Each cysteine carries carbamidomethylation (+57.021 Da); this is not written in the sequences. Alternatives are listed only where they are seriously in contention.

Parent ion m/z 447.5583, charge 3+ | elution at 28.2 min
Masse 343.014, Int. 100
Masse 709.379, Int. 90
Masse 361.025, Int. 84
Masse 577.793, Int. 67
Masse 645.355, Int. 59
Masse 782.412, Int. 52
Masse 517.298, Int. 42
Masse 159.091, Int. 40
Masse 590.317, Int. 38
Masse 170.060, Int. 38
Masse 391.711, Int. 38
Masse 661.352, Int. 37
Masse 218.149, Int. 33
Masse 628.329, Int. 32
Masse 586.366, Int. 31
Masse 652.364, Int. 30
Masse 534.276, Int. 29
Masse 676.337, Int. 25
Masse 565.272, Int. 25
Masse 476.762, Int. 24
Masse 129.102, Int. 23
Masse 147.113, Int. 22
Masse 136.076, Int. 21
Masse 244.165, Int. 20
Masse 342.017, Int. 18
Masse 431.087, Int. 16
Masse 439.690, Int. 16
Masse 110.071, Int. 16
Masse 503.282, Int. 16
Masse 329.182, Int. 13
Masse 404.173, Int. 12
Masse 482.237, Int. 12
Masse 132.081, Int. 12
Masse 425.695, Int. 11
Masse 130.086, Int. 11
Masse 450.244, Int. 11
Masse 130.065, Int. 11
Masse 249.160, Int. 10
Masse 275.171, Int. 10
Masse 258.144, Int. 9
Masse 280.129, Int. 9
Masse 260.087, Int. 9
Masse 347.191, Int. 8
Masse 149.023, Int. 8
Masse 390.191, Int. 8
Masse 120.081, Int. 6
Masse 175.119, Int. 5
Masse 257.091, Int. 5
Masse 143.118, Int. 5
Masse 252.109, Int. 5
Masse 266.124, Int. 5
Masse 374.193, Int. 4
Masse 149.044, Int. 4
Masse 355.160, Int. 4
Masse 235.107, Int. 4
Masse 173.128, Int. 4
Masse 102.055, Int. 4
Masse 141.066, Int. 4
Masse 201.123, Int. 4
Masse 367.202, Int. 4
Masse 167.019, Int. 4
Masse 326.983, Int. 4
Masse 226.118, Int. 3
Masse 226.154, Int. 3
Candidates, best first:
#1 WSDGLHQAVEAK 90%
#2 WSDGIHQAVEAK 10%
Leucine and isoleucine cannot be told apart here.
Mods: none | Molecular formula: C59H89N17O19 | Monoisotopic mass: 1339.6521 Da | Backbone bonds with an ion: 9 of 11 | Precursor neutral mass: 1339.653 Da | Order not fixed by the main ion series: G4-L5, A8-V9
Assignments for the first candidate:
Masse 343.014, Int. 100 none
Masse 709.379, Int. 90 none
Masse 361.025, Int. 84 none
Masse 577.793, Int. 67 y11++
Masse 645.355, Int. 59 y6+
Masse 782.412, Int. 52 y7+
Masse 517.298, Int. 42 y5+
Masse 159.091, Int. 40 immonium W
Masse 590.317, Int. 38 none
Masse 170.060, Int. 38 none
Masse 391.711, Int. 38 y7++
Masse 661.352, Int. 37 none
Masse 218.149, Int. 33 y2+
Masse 628.329, Int. 32 y6-NH3+
Masse 586.366, Int. 31 none
Masse 652.364, Int. 30 none
Masse 534.276, Int. 29 y10++
Masse 676.337, Int. 25 none
Masse 565.272, Int. 25 none
Masse 476.762, Int. 24 y9++
Masse 129.102, Int. 23 y1-H2O+
Masse 147.113, Int. 22 y1+
Masse 136.076, Int. 21 none
Masse 244.165, Int. 20 none
Masse 342.017, Int. 18 none
Masse 431.087, Int. 16 none
Masse 439.690, Int. 16 b8-NH3++
Masse 110.071, Int. 16 immonium H
Masse 503.282, Int. 16 none
Masse 329.182, Int. 13 y3-H2O+
Masse 404.173, Int. 12 b7-NH3++
Masse 482.237, Int. 12 none
Masse 132.081, Int. 12 none
Masse 425.695, Int. 11 none
Masse 130.086, Int. 11 y1-NH3+
Masse 450.244, Int. 11 int(LHQA)
Masse 130.065, Int. 11 none
Masse 249.160, Int. 10 none
Masse 275.171, Int. 10 none
Masse 258.144, Int. 9 none
Masse 280.129, Int. 9 none
Masse 260.087, Int. 9 int(SDG)
Masse 347.191, Int. 8 y3+
Masse 149.023, Int. 8 none
Masse 390.191, Int. 8 none
Masse 120.081, Int. 6 none
Masse 175.119, Int. 5 none
Masse 257.091, Int. 5 none
Masse 143.118, Int. 5 none
Masse 252.109, Int. 5 none
Masse 266.124, Int. 5 none
Masse 374.193, Int. 4 none
Masse 149.044, Int. 4 none
Masse 355.160, Int. 4 none
Masse 235.107, Int. 4 none
Masse 173.128, Int. 4 none
Masse 102.055, Int. 4 immonium E
Masse 141.066, Int. 4 none
Masse 201.123, Int. 4 y2-NH3+
Masse 367.202, Int. 4 none
Masse 167.019, Int. 4 none
Masse 326.983, Int. 4 none
Masse 226.118, Int. 3 none
Masse 226.154, Int. 3 none

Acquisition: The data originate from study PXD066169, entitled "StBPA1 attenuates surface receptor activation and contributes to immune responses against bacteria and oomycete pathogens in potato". Species sampled: Solanum tuberosum. The study examines how the potato immune regulator StBPA1 controls pattern-recognition receptor signalling and resistance to bacterial wilt and late blight. This run is an in vitro kinase assay in which recombinant GST-StBPA was incubated with the MBP-StBAK1 kinase domain, and phosphorylation sites on StBPA were mapped by LC-MS/MS. Sample details: material: recombinant protein (GST-StBPA) in vitro kinase reaction; treatment: MBP-StBAK1 kinase domain. Digestion of the proteins employed trypsin. Measured on Q Exactive.